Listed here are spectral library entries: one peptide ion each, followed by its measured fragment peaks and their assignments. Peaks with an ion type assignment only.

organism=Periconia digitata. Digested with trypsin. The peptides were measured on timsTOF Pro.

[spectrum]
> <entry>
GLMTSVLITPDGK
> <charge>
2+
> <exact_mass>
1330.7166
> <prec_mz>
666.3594
# mz	norm. int.	annotation
416.213	51	y(4)
419.192	20	MTSV internal
472.219	15	b(5)-H2O
517.258	40	y(5)
572.301	43	y(11)-H2O 2+
589.300	32	b(6)
630.348	34	y(6)
702.379	30	b(7)
743.426	100	y(7)
797.454	18	b(8)-H2O
815.468	13	b(8)
842.495	53	y(8)
929.528	71	y(9)
Reliability: near certain, 99%

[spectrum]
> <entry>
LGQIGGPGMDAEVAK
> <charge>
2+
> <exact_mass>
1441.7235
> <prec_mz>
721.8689
# mz	norm. int.	annotation
186.085	2	GQ internal
271.172	3	a(3)
281.153	2	b(3)-H2O
299.168	13	b(3)
317.215	4	y(3)
412.251	16	b(4)
446.256	2	y(4)
459.214	3	y(9) 2+
469.275	2	b(5)
487.729	5	y(10) 2+
498.301	7	a(6)
526.293	5	b(6)
627.798	3	y(13)-H2O 2+
628.308	4	y(13)-NH3 2+
636.807	6	y(13) 2+
713.351	12	parent-NH3 2+
763.357	3	y(7)
820.381	3	y(8)
917.436	11	y(9)
974.457	58	y(10)
1031.477	100	y(11)
1127.515	2	y(12)-NH3
1144.569	34	y(12)
1329.652	11	y(14)
1442.722	96	parent
Reliability: near certain, 99%

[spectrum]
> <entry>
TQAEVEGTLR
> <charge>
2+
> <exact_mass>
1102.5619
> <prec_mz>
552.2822
# mz	norm. int.	annotation
230.111	3	b(2)
301.144	1	b(3)
430.187	5	b(4)
446.267	10	y(4)
501.761	1	y(9) 2+
529.254	1	b(5)
543.284	1	parent-H2O 2+
575.309	21	y(5)
674.378	19	y(6)
785.410	2	y(7)-H2O
803.421	32	y(7)
856.446	2	y(8)-H2O
874.456	100	y(8)
984.496	5	y(9)-H2O
985.487	9	y(9)-NH3
1103.565	10	parent
Reliability: near certain, 99%

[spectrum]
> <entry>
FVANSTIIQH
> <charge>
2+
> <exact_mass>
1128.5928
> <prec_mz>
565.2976
# mz	norm. int.	annotation
267.107	3	y(2)-NH3
284.137	2	y(2)
397.215	9	y(3)
433.718	1	y(8)-NH3 2+
442.226	2	y(8) 2+
510.299	5	y(4)
611.345	7	y(5)
680.366	5	y(6)-H2O
698.377	23	y(6)
715.385	3	b(7)-H2O
795.396	8	y(7)-NH3
812.424	34	y(7)
865.452	3	y(8)-H2O
866.436	18	y(8)-NH3
883.460	100	y(8)
957.495	3	b(9)-NH3
982.528	9	y(9)
Reliability: near certain, 99%